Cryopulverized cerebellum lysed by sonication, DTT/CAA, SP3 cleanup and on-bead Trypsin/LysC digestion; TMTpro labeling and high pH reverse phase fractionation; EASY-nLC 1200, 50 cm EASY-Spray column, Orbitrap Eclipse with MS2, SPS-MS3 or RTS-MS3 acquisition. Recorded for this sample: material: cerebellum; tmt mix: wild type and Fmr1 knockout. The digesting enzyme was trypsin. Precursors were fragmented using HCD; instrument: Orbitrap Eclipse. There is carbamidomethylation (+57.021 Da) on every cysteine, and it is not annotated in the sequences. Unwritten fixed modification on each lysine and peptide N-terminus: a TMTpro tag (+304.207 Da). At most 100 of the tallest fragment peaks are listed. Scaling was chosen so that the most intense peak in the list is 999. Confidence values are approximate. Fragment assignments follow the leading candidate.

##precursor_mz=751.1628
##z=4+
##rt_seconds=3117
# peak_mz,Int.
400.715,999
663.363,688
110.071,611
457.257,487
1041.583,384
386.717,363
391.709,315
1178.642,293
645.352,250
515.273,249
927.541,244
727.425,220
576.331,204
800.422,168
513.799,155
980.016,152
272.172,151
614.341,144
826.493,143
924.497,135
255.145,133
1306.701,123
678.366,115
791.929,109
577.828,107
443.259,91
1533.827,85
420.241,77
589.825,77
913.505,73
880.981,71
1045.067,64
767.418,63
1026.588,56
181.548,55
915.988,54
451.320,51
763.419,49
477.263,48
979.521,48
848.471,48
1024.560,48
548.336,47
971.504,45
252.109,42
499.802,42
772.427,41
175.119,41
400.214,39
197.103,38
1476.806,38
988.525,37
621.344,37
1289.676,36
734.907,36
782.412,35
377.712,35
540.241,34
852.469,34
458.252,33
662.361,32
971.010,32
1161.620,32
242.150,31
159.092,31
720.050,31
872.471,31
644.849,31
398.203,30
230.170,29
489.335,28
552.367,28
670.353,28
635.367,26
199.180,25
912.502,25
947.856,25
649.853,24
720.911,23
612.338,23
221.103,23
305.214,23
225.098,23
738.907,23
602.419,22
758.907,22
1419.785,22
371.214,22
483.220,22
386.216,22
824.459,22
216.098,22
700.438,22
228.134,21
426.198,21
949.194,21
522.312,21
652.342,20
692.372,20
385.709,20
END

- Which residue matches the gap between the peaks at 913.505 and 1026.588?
  The residue matching the gap of 113.083 is leucine or isoleucine (L/I), residue mass 113.084.

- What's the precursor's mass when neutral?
  3000.622 Da, the result of (m/z minus 1.00728) times 4.

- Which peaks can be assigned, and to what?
  - 175.119: y1 +R
- 272.172: y2 +P
- 458.252: y3 +W
- 515.273: y4 +G
- 614.341: y5 +V
- 727.425: y6 +L
- 826.493: y7 +V
- 927.541: y8 +T
- 1041.583: y9 +N
- 1178.642: y10 +H
- 589.825: y10²⁺
- 1306.701: y11 +Q
- 1419.785: y12 +L
- 1476.806: y13 +G
- 738.907: y13²⁺
- 1533.827: y14 +G
- 767.418: y14²⁺
- 852.469: y16²⁺ +GL
- 880.981: y17²⁺ +G
- 924.497: y18²⁺ +S
- 988.525: y19²⁺ +Q
- 1045.067: y20²⁺ +I
- 420.241: b1 +D
- 477.263: b2 +G
- 576.331: b3 +V
- 663.363: b4 +S
- 800.422: b5 +H
- 400.715: b5²⁺
- 913.505: b6 +L
- 457.257: b6²⁺
- 1026.588: b7 +I
- 513.799: b7²⁺
- 577.828: b8²⁺ +Q
- 621.344: b9²⁺ +S
- 649.853: b10²⁺ +G
- 678.366: b11²⁺ +G
- 734.907: b12²⁺ +L
- 763.419: b13²⁺ +G
- 791.929: b14²⁺ +G
- 848.471: b15²⁺ +L
- 912.502: b16²⁺ +Q
- 692.372: b18³⁺ +HN
- 255.145: y2-NH3
- 1024.560: y9-NH3
- 1161.620: y10-NH3
- 1289.676: y11-NH3
- 644.849: y11-H2O²⁺
- 758.907: y14-NH3²⁺
- 872.471: y17-NH3²⁺
- 915.988: y18-NH3²⁺
- 979.521: y19-H2O²⁺
- 980.016: y19-NH3²⁺
- 645.352: b4-H2O
- 782.412: b5-H2O
- 391.709: b5-H2O²⁺
- 612.338: b9-H2O²⁺
- 548.336: a3
- 635.367: a4
- 772.427: a5
- 197.103: int. SH-CO
- 216.098: int. QS
- 225.098: int. SH
- 228.134: int. GGL
- 242.150: int. IQ
- 252.109: int. HN
- 110.071: imm(H)
- 159.092: imm(W)
- 305.214: whole tag

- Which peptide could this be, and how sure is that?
  DGVSHLIQSGGLGGLQHNTVLVGWPR 0.99